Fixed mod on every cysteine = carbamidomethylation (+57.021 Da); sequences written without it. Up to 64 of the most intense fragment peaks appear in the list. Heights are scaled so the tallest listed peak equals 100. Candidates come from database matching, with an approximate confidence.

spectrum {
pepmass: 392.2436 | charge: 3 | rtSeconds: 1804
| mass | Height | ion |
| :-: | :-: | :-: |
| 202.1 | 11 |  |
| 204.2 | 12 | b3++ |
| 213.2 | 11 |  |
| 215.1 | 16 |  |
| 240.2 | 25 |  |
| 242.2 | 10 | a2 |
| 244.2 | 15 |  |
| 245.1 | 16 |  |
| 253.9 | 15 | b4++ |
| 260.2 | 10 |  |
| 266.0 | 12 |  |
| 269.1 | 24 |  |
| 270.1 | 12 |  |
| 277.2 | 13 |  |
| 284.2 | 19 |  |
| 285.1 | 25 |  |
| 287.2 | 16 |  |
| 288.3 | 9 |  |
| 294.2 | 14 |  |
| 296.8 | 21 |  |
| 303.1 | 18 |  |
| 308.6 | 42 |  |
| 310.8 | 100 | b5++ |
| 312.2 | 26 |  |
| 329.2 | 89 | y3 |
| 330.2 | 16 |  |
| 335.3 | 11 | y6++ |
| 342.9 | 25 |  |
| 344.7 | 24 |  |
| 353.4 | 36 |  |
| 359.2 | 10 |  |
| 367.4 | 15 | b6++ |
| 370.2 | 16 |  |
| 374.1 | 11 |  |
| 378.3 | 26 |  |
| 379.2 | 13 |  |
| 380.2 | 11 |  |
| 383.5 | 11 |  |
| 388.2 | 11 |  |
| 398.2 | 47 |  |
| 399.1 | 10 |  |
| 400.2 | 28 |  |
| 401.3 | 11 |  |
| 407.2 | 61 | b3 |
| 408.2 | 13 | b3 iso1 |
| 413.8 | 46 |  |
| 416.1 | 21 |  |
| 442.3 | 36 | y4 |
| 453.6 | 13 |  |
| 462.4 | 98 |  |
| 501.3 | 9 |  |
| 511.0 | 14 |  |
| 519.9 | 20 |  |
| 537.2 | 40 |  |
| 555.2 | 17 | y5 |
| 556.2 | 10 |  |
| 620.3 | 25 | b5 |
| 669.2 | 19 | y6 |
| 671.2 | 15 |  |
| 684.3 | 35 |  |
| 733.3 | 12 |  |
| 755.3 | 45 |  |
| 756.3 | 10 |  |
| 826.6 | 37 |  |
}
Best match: RLHVNILPGR [confident]
PTMs: none
Chemical formula: C52H91N19O12
Theoretical neutral mass: 1173.7095 Da
Error: -0.4 ppm
Intensity explained: 28%
Order taken from the database: R1-H3, P8-R10

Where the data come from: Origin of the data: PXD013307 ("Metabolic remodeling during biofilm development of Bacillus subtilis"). Organism(s): Bacillus subtilis subsp. subtilis NCIB 3610 = ATCC 6051 = DSM 10. Sample details: strain: NCIB 3610; material: pellicle biofilm cells; time: 28 h. Proteolysis was carried out with trypsin. The method of fragmentation was HCD. Fragments were measured at unit resolution, so match them within 0.5 m/z.